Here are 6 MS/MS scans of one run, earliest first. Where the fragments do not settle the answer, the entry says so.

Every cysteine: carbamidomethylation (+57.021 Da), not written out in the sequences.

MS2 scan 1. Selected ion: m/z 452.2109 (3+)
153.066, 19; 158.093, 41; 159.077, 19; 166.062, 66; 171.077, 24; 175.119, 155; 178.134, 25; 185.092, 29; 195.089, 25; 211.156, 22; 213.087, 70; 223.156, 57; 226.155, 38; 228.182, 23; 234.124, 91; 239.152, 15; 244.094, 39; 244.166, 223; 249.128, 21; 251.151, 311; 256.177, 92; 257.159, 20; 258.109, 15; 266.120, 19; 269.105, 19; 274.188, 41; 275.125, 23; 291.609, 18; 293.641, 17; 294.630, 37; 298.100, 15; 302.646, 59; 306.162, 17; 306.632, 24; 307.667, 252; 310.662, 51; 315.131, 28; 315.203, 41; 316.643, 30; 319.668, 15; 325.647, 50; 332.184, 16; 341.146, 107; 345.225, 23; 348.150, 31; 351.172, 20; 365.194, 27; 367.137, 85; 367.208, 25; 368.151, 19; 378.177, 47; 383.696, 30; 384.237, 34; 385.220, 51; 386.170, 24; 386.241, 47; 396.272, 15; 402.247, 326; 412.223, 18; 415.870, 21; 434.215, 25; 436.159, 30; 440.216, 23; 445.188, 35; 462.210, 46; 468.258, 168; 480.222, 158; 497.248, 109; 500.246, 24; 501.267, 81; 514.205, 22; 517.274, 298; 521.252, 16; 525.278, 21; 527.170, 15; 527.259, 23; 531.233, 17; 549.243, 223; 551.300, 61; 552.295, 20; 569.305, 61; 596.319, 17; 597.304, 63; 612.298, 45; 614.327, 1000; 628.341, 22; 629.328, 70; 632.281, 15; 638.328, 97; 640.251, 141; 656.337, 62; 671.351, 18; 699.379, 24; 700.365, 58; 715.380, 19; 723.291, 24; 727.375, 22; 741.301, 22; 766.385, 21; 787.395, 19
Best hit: LHGGDCTPDQVR
Probability: 99%
Modifications: only the fixed ones | Organism: Ruegeria pomeroyi
Fragment ions: 158.093 is y1-NH3; 175.119 is y1; 185.092 is int PD-CO; 195.089 is int HG; 213.087 is int PD; 223.156 is a2; 244.094 is int DQ; 251.151 is b2; 257.159 is y2-NH3; 274.188 is y2; 307.667 is y5++; 341.146 is int PDQ; 365.194 is b4; 367.137 is int HGGD; 384.237 is y3-H2O; 385.220 is y3-NH3; 402.247 is y3; 440.216 is int PDQV; 462.210 is b5-H2O; 480.222 is b5; 500.246 is y4-NH3; 517.274 is y4; 596.319 is y5-H2O; 597.304 is y5-NH3; 614.327 is y5; 640.251 is b6; 715.380 is y6; 723.291 is b7-H2O; 741.301 is b7
Likely also present: RVPDTSAQDAAPK (3+, m/z 452.57): 244.166 is y2; 256.177 is b2; 315.203 is y3; 386.241 is y4; 468.258 is b4; 501.267 is y5; 569.305 is b5; 629.328 is y6; 656.337 is b6; 700.365 is y7; 727.375 is b7; 787.395 is y8

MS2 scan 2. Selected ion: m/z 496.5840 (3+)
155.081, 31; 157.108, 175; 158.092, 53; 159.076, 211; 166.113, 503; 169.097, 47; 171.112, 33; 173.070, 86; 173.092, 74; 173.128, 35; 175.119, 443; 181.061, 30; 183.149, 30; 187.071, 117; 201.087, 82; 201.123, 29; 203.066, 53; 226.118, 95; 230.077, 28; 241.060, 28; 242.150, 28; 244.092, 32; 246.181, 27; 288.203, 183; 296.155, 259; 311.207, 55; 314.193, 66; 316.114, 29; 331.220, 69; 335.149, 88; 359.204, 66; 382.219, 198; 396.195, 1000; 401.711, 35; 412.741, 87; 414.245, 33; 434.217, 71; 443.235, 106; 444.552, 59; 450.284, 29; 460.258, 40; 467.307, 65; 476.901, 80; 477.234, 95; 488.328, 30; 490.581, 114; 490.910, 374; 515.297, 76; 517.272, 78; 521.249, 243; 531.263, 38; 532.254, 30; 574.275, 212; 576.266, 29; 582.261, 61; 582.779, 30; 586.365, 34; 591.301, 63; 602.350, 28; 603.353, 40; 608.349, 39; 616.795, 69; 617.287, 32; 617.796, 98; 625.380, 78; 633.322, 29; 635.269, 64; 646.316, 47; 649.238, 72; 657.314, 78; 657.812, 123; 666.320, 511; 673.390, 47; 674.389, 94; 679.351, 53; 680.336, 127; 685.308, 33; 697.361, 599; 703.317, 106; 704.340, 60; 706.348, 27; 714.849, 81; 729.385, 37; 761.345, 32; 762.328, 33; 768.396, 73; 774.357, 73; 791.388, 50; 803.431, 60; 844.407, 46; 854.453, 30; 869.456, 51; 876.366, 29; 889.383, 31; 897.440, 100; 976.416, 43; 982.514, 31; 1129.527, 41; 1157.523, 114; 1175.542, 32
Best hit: RPAGISDAEMERR
Probability: 99%
Modifications: none | Organism: Ruegeria pomeroyi
Fragment ions: 157.108 is y1-H2O; 158.092 is y1-NH3; 159.076 is int DA-CO; 166.113 is y2++; 169.097 is int PA; 171.112 is int GI; 173.092 is int AE-CO; 173.128 is int IS-CO; 175.119 is y1; 187.071 is int DA; 201.087 is int AE; 201.123 is int IS; 203.066 is int SD; 226.118 is int PAG; 242.150 is int AGI; 296.155 is y4++; 314.193 is y2-NH3; 316.114 is int DAE; 331.220 is y2; 382.219 is b4; 396.195 is y6++; 443.235 is y3-NH3; 444.552 is y12+++; 460.258 is y3; 490.581 is parent-H2O+++; 490.910 is parent-NH3+++; 574.275 is y4-NH3; 591.301 is y4; 617.796 is y11++; 657.314 is b12++; 657.812 is y12-NH3++; 666.320 is y12++; 679.351 is b7-H2O; 680.336 is b7-NH3; 697.361 is b7; 703.317 is y5-NH3; 768.396 is b8; 774.357 is y6-NH3; 791.388 is y6; 889.383 is y7-NH3; 897.440 is b9; 976.416 is y8-NH3; 1129.527 is a11; 1157.523 is b11

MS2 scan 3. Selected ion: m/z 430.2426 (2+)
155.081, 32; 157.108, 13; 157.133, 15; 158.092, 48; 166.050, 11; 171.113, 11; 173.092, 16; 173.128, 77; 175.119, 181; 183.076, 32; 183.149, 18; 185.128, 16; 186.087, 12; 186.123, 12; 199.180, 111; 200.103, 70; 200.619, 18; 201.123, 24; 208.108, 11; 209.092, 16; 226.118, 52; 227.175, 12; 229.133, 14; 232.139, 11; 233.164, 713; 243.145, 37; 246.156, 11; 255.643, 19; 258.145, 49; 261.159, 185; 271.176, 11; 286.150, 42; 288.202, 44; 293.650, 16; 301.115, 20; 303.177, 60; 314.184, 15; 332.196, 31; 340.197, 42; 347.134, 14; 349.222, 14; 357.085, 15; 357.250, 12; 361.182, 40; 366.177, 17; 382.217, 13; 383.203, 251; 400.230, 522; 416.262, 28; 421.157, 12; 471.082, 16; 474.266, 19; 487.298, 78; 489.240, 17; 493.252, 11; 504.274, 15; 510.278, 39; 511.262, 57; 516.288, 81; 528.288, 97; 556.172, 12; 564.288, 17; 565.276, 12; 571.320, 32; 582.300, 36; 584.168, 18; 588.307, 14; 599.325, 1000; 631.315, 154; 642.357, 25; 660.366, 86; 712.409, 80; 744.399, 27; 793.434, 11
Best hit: FIAQPGAR
Probability: 99%
Modifications: none | Organism: Ruegeria pomeroyi
Fragment ions: 155.081 is int PG; 157.108 is y1-H2O; 157.133 is int IA-CO; 158.092 is y1-NH3; 175.119 is y1; 185.128 is int IA; 200.103 is int AQ; 200.619 is y4++; 226.118 is int QP; 233.164 is a2; 246.156 is y2; 261.159 is b2; 286.150 is y3-NH3; 303.177 is y3; 314.184 is b3-H2O; 332.196 is b3; 382.217 is y4-H2O; 383.203 is y4-NH3; 400.230 is y4; 511.262 is y5-NH3; 528.288 is y5; 582.300 is y6-NH3; 599.325 is y6; 712.409 is y7

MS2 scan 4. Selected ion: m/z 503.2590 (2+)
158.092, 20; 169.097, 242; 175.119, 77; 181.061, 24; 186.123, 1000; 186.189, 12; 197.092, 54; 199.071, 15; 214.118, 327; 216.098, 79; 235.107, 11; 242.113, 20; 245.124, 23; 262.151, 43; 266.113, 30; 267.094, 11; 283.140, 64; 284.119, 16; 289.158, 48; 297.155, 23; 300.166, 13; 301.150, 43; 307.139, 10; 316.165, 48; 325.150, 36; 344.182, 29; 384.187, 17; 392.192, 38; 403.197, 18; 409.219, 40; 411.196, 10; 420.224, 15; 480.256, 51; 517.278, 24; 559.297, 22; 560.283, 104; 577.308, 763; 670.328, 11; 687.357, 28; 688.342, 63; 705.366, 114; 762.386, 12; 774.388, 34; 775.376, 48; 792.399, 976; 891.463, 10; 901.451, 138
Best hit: NVSQPAFSR
Probability: 99%
Modifications: none | Organism: Ruegeria pomeroyi
Fragment ions: 158.092 is y1-NH3; 169.097 is int PA; 175.119 is y1; 186.123 is a2; 197.092 is b2-NH3; 214.118 is b2; 216.098 is int SQ; 235.107 is int FS; 245.124 is y2-NH3; 262.151 is y2; 283.140 is b3-H2O; 289.158 is y5++; 297.155 is int QPA; 301.150 is b3; 316.165 is int PAF; 344.182 is y6-H2O++; 384.187 is int SQPA; 392.192 is y3-NH3; 403.197 is int PAFS; 409.219 is y3; 411.196 is b4-H2O; 480.256 is y4; 559.297 is y5-H2O; 560.283 is y5-NH3; 577.308 is y5; 687.357 is y6-H2O; 688.342 is y6-NH3; 705.366 is y6; 774.388 is y7-H2O; 775.376 is y7-NH3; 792.399 is y7; 891.463 is y8

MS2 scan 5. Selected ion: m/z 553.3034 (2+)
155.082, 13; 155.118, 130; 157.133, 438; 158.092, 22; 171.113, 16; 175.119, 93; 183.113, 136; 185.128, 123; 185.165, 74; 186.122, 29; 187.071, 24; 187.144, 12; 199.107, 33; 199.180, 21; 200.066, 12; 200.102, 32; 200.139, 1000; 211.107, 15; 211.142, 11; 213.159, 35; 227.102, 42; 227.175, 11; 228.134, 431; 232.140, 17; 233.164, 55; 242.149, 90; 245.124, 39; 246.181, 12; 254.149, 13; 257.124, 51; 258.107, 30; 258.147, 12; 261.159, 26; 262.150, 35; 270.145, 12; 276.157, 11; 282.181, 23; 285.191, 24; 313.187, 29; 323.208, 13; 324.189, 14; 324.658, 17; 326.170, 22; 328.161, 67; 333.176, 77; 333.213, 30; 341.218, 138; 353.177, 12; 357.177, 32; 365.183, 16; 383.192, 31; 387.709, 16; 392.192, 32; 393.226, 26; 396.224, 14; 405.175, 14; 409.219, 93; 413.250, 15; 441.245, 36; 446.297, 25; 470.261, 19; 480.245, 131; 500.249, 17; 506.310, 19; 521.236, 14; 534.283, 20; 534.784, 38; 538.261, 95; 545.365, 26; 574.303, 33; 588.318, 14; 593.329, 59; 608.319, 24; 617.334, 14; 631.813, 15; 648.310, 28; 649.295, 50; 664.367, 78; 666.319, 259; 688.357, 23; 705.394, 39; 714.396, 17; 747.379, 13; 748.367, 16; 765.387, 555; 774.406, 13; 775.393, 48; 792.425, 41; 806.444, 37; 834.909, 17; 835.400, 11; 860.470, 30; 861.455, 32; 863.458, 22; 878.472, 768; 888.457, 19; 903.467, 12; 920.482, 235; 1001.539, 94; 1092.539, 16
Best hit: NIIVQEFSR
Probability: 99%
Modifications: none | Organism: Ruegeria pomeroyi
Fragment ions: 158.092 is y1-NH3; 175.119 is y1; 185.165 is int IV-CO; 199.180 is int II-CO; 200.139 is a2; 211.107 is b2-NH3; 213.159 is int IV; 227.175 is int II; 228.134 is b2; 245.124 is y2-NH3; 258.107 is int QE; 262.150 is y2; 323.208 is b3-H2O; 324.189 is b3-NH3; 324.658 is y5-H2O++; 341.218 is b3; 357.177 is int VQE; 392.192 is y3-NH3; 405.175 is int QEF; 409.219 is y3; 470.261 is int IVQE; 521.236 is y4-NH3; 538.261 is y4; 648.310 is y5-H2O; 649.295 is y5-NH3; 666.319 is y5; 747.379 is y6-H2O; 748.367 is y6-NH3; 765.387 is y6; 878.472 is y7
Likely also present: AIGAQALFGEK (2+, m/z 552.81): 185.128 is b2; 242.149 is b3; 276.157 is y2; 313.187 is b4; 333.176 is y3; 441.245 is b5; 480.245 is y4; 593.329 is y5; 664.367 is y6; 792.425 is y7; 863.458 is y8; 920.482 is y9

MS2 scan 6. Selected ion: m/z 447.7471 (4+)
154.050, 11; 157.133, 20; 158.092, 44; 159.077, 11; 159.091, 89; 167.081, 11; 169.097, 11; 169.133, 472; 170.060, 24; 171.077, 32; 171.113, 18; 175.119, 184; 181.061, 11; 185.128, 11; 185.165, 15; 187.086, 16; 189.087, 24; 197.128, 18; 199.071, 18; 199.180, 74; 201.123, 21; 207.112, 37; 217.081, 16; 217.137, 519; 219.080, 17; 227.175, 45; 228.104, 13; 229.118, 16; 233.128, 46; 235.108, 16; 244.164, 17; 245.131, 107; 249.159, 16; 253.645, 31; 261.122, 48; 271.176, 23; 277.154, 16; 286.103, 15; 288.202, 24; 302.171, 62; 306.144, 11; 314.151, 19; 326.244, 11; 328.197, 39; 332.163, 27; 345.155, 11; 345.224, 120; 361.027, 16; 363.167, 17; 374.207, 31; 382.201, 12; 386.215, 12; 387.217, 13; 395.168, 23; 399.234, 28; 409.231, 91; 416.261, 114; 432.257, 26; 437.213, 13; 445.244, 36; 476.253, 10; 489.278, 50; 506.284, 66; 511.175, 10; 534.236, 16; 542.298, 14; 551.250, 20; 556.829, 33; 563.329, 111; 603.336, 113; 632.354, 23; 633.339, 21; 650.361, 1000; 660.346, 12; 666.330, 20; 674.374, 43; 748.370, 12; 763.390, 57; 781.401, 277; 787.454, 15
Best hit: AYLDQQLEPLKGAVSR
Probability: 45%
Fragment ions: 158.092 is y1-NH3; 175.119 is y1; 207.112 is a2; 235.108 is b2; 432.257 is y4; 489.278 is y5
Likely also present: IMSFAGLR (2+, m/z 447.75): 245.131 is b2; 288.202 is y2; 332.163 is b3; 345.224 is y3; 416.261 is y4; 563.329 is y5; 650.361 is y6; 781.401 is y7

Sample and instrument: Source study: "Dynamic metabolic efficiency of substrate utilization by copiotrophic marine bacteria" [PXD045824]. Species listed for the study: Alteromonas macleodii and Ruegeria pomeroyi DSS-3. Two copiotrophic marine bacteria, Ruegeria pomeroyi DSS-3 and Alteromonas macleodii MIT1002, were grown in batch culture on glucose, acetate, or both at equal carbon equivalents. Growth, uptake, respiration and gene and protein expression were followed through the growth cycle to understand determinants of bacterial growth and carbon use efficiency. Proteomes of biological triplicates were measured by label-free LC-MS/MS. Recorded for this sample: strain: DSS-3; material: cells; medium: acetate. The digestion used trypsin. The instrument was Orbitrap Fusion.